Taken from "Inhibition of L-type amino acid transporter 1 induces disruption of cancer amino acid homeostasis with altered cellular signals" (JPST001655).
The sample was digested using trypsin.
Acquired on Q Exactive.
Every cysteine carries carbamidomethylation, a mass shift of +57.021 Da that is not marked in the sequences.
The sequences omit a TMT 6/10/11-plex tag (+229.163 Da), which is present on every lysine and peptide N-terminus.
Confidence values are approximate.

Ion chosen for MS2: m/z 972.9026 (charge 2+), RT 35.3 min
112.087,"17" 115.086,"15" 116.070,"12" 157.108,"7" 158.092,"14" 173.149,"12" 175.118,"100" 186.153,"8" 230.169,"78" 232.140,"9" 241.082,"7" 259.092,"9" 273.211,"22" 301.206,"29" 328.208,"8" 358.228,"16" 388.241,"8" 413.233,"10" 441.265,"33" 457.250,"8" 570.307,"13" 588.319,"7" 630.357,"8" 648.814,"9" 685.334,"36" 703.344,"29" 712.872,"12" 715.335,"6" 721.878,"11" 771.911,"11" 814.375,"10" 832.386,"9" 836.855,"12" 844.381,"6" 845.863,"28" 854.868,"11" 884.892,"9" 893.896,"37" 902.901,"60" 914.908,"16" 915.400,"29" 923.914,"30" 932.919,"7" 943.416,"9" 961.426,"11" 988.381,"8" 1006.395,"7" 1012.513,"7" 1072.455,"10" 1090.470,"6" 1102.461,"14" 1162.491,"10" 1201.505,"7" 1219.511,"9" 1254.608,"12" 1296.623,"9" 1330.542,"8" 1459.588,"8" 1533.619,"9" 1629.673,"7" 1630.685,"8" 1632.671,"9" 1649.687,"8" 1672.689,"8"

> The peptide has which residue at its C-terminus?
Arginine, written R.

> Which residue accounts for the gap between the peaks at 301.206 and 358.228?
With a residue mass of 57.021, glycine (G) matches the gap of 57.022.

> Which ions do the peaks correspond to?
immonium R-17 (112.087); y1-18 (157.108); y1-17 (158.092); y1 (175.118); cleaved tag (230.169); a1 (273.211); b1 (301.206); b2 (358.228); y3 (388.241); b3-98 (441.265); b4-98 (570.307); b5-98 (685.334); b6-98 (814.375); b13-98^2 (836.855); parent-98^2 (923.914); b7-98 (943.416); b8-98 (1072.455); y9 (1162.491); b9-98 (1201.505); b10-98 (1330.542); b11-98 (1459.588)

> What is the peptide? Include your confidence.
AGT[Phospho]EDEEEEEEGRR (99%)